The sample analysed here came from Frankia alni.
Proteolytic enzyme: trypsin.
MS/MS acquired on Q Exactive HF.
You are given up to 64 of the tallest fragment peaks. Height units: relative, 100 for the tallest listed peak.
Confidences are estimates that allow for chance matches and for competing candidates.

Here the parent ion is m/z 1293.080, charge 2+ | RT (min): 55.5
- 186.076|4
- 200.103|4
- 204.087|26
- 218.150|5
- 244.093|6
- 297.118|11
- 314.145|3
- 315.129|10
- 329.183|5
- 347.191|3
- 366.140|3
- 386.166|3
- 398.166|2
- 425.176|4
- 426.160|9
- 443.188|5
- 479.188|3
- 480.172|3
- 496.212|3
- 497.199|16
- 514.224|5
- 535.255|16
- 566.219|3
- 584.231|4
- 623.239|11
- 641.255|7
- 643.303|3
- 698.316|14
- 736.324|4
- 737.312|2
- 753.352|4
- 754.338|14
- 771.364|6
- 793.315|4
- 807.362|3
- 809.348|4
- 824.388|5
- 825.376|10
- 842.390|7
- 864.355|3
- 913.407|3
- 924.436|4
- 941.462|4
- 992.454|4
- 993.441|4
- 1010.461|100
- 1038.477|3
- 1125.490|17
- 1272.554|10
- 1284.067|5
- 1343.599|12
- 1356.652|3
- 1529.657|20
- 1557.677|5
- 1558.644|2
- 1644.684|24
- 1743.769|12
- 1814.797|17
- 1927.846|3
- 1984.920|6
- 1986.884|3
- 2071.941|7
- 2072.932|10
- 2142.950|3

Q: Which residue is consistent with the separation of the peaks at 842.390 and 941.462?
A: The match is valine (V): gap 99.072, residue mass 99.068.

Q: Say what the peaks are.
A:
218.150  y2 +AK
347.191  y3 +E
535.255  y5 +GM
698.316  y6 +Y
913.407  y8 +SQ
1010.461  y9 +P
1125.490  y10 +D
1272.554  y11 +F
1343.599  y12 +A
1529.657  y14 +GE
1644.684  y15 +D
1743.769  y16 +V
1814.797  y17 +A
1984.920  y19 +GL
2071.941  y20 +S
2142.950  y21 +A
200.103  b2 +QA
314.145  b3 +N
443.188  b4 +E
514.224  b5 +A
771.364  b8 +SGL
842.390  b9 +A
941.462  b10 +V
329.183  y3-H2O
809.348  y7-NH3
992.454  y9-H2O
993.441  y9-NH3
297.118  b3-NH3
425.176  b4-H2O
426.160  b4-NH3
496.212  b5-H2O
497.199  b5-NH3
584.231  b6-NH3
641.255  b7-NH3
753.352  b8-H2O
754.338  b8-NH3
824.388  b9-H2O
825.376  b9-NH3
924.436  b10-NH3
1038.477  b11-H2O
1557.677  b16-H2O
1558.644  b16-NH3
1284.067  parent-H2O^2+
244.093  int. NE
315.129  int. ANE
386.166  int. ANEA
2072.932  y20 M+1

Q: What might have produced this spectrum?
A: QANEASGLAVDGEAFDPSQYGMEAK
Reliability: 99%

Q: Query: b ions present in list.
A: b2, b3, b4, b5, b8, b9 and b10.

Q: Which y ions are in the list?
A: y2, y3, y5, y6, y8, y9, y10, y11, y12, y14, y15, y16, y17, y19, y20 and y21.

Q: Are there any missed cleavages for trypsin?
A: Zero.